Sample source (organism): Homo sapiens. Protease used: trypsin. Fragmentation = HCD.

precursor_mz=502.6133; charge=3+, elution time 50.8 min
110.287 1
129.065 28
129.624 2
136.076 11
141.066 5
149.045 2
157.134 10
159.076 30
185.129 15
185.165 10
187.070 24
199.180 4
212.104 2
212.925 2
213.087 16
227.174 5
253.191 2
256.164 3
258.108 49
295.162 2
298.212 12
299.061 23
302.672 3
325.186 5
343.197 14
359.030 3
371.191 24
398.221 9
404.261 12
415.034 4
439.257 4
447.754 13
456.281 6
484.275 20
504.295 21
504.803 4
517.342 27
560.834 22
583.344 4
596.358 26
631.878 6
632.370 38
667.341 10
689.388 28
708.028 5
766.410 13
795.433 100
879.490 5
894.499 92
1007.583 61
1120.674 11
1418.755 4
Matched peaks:
ion	m/z
y3 +TRK	404.261
y4 +I	517.342
y5 +D	632.370
y6 +Y	795.433
y6^2+	398.221
y7 +V	894.499
y7^2+	447.754
y8 +L	1007.583
y8^2+	504.295
y9 +L	1120.674
y9^2+	560.834
y10^2+ +A	596.358
y11^2+ +A	631.878
y12^2+ +N[+0.9840]	689.388
b2 +GA	129.065
internal AL-CO	157.134
internal AN[+0.9840]-CO	159.076
internal AL	185.129
internal AN[+0.9840]	187.070
internal LL-CO	199.180
internal LL	227.174
internal AAL	256.164
internal AN[+0.9840]A	258.108
internal ALL	298.212
internal N[+0.9840]AAL	371.191
imm(Y)	136.076
Possible peptides:
1. GAN[+0.9840]AALLVYDITRK (0.99)
Molecular formula: C67H112N18O21; Measured neutral mass: 1504.818 Da; Order not shown by the fragments: G1-A2, T12-K14